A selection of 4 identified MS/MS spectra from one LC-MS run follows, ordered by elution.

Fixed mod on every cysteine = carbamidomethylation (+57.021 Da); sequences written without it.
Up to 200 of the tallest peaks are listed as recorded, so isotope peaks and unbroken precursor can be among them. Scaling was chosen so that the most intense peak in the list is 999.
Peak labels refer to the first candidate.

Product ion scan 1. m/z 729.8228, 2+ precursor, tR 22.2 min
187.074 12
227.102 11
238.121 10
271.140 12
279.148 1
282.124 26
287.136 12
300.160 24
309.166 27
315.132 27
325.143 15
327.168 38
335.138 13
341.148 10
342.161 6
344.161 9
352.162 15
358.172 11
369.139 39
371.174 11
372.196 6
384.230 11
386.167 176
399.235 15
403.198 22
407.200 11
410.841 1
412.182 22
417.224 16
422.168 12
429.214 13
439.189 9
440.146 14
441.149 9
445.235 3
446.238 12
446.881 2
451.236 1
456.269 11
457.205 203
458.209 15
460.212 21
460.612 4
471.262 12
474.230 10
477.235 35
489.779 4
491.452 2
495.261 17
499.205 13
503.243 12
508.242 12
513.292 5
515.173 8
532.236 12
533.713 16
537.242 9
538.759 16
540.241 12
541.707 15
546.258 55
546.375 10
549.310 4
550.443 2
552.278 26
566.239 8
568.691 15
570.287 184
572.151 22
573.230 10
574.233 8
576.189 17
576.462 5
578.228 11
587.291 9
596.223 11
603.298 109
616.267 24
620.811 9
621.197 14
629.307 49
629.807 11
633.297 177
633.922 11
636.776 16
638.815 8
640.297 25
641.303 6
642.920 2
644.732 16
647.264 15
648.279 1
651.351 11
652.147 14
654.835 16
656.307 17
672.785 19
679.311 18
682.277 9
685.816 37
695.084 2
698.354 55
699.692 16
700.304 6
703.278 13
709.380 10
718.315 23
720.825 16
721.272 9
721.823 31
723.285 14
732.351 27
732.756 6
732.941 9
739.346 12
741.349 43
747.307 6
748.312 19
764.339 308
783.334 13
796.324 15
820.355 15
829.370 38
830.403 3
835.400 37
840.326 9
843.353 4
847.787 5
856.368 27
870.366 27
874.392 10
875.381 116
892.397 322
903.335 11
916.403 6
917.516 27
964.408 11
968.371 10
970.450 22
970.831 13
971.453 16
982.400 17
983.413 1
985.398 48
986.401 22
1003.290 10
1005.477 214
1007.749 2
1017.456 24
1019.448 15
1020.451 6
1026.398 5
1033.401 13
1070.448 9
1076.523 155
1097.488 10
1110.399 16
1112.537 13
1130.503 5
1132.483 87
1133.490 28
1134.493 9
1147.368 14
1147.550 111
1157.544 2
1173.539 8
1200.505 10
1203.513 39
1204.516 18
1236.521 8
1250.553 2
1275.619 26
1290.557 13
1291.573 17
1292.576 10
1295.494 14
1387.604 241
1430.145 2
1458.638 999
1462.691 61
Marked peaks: 1458.638 = precursor, 1387.604 = y12, 1132.483 = y9, 985.398 = y8, 741.349 = y6, 1203.513 = y10, 327.168 = b4, 477.235 = y4, 1133.490 = y9 13C, 856.368 = y7, 640.297 = y5, 718.315 = b7, 986.401 = y8 13C, 460.212 = y4-NH3, 1204.516 = y10 13C, 982.400 = b9, 720.825 = precursor-H2O²⁺, 636.776 = y11-H2O²⁺, 1295.494 = b12-NH3, 1290.557 = y11, 964.408 = b9-H2O, 371.174 = y6²⁺, 474.230 = b5, 238.121 = b3-H2O, 968.371 = y8-NH3, 1134.493 = y9 13C2, 700.304 = b7-H2O, 372.196 = y3-H2O, 641.303 = y5 13C
Proposed peptides:
#1 APSAFEDTYSENK (confidence 90%)
Modifications: none | Explained intensity: 32% | Bonds covered: 9 of 12 | Order taken from the database: S10-K13

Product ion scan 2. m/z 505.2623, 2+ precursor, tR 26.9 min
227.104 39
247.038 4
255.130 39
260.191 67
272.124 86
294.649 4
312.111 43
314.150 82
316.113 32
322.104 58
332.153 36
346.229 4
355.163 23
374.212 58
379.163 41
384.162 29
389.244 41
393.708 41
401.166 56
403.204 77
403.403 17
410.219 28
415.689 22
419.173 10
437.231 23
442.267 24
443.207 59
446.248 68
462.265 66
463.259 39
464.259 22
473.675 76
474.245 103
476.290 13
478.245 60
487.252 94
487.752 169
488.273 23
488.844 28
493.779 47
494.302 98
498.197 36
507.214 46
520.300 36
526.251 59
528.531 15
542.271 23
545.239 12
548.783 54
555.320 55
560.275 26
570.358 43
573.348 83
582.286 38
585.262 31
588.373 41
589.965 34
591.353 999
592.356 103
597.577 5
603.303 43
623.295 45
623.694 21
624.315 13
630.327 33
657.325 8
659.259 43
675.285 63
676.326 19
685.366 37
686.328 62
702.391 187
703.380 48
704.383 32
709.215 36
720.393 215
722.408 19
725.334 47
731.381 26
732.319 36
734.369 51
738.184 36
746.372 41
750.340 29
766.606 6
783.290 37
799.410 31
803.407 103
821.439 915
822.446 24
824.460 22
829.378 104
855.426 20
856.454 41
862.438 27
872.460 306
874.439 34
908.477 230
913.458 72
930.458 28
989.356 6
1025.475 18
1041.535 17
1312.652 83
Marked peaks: 591.353 = y5, 821.439 = y7, 908.477 = y8, 720.393 = y6, 702.391 = y6-H2O, 592.356 = y5 13C, 494.302 = y4, 272.124 = b3-H2O, 573.348 = y5-H2O, 401.166 = b4-H2O, 703.380 = y6-NH3, 227.104 = EP internal, 732.319 = b7-H2O, 704.383 = y6-NH3 13C, 585.262 = b6-H2O, 750.340 = b7, 822.446 = y7 13C, 476.290 = y4-H2O, 419.173 = b4
Proposed peptides:
#1 TSTEPSFLK (confidence 99%)
Modifications: none | Explained intensity: 46% | Bonds covered: 6 of 8 | Order taken from the database: S6-F7, L8-K9

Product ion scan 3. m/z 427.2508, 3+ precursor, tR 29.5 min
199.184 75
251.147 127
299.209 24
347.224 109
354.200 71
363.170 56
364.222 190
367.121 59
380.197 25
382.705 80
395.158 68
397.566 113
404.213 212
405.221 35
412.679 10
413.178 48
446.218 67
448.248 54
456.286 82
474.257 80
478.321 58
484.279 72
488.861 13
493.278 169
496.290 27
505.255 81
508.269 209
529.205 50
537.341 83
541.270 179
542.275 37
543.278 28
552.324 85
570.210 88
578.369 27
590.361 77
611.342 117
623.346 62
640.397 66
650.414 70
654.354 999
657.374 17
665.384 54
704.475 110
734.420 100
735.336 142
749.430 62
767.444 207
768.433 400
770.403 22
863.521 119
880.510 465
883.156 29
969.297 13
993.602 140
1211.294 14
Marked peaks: 654.354 = y6, 880.510 = y8, 404.213 = y4, 767.444 = y7, 541.270 = y5, 493.278 = LLHE internal, 993.602 = y9, 749.430 = y7-H2O, 542.275 = y5 13C, 543.278 = y5 13C2
Proposed peptides:
#1 AGSAIILLHEGAK (confidence 99%)
Modifications: none | Explained intensity: 41% | Bonds covered: 6 of 12 | Order taken from the database: A1-A4, E10-K13

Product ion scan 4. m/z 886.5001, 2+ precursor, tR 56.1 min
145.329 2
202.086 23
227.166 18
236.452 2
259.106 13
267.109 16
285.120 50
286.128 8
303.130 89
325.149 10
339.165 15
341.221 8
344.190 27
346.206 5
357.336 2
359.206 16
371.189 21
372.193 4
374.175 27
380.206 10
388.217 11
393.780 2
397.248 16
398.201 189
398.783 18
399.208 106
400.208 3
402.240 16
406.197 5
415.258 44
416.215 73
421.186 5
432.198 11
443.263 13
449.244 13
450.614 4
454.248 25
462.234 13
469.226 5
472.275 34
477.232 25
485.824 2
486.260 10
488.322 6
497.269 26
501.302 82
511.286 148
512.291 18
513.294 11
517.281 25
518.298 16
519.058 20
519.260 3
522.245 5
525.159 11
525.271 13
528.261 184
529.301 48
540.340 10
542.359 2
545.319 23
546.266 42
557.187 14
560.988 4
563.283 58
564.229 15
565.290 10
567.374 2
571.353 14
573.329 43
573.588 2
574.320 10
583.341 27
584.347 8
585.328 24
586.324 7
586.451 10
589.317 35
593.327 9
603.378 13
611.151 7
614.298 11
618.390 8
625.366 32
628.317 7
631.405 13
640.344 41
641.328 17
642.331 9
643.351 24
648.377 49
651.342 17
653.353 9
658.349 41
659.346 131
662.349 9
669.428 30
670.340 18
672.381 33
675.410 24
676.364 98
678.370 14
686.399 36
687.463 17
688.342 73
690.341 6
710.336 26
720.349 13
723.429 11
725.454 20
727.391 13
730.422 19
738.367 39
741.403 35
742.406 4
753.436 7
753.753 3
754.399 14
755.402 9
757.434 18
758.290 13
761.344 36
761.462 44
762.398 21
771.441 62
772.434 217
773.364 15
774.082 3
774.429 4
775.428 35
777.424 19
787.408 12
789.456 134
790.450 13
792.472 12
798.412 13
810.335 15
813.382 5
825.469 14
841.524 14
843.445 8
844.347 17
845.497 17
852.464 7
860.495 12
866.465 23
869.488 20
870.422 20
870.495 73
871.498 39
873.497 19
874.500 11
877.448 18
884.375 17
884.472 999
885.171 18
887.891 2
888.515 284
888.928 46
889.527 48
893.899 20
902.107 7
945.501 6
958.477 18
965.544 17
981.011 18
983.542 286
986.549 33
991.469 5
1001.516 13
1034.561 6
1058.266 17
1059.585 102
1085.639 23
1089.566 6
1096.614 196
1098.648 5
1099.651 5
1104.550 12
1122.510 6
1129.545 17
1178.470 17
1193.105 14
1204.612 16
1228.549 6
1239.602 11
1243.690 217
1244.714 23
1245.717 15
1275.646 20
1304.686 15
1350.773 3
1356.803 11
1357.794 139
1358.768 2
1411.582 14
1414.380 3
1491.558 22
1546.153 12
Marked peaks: 884.472 = y8, 983.542 = y9, 888.515 = b8, 1243.690 = y11, 772.434 = b7-NH3, 1096.614 = y10, 398.201 = b4-H2O, 511.286 = b5-H2O, 789.456 = b7, 659.346 = b6-NH3, 399.208 = b4-H2O 13C, 676.364 = b6, 303.130 = b3, 501.302 = a5, 870.495 = b8-H2O, 688.342 = y6, 416.215 = b4, 771.441 = b7-H2O, 285.120 = b3-H2O, 529.301 = b5, 415.258 = STLL internal, 573.329 = y5, 658.349 = b6-H2O, 871.498 = b8-H2O 13C, 472.275 = y4, 202.086 = b2, 866.465 = y8-H2O, 512.291 = b5-H2O 13C, 670.340 = y6-H2O, 965.544 = y9-H2O, 787.408 = y7, 388.217 = a4, 513.294 = b5-H2O 13C2, 1356.803 = y12, 400.208 = b4-H2O 13C2
Proposed peptides:
#1 NSTLLFLVPVDTPDIK (confidence 99%)
Modifications: none | Explained intensity: 57% | Bonds covered: 11 of 15 | Order taken from the database: N1-S2, P13-K16

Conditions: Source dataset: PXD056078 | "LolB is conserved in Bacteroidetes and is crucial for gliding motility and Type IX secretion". This one is from Flavobacterium johnsoniae. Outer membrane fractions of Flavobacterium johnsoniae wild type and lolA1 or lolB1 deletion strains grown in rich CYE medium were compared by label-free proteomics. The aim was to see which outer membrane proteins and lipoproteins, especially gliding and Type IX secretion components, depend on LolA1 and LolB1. enzyme=trypsin. For these measurements the instrument was timsTOF Pro.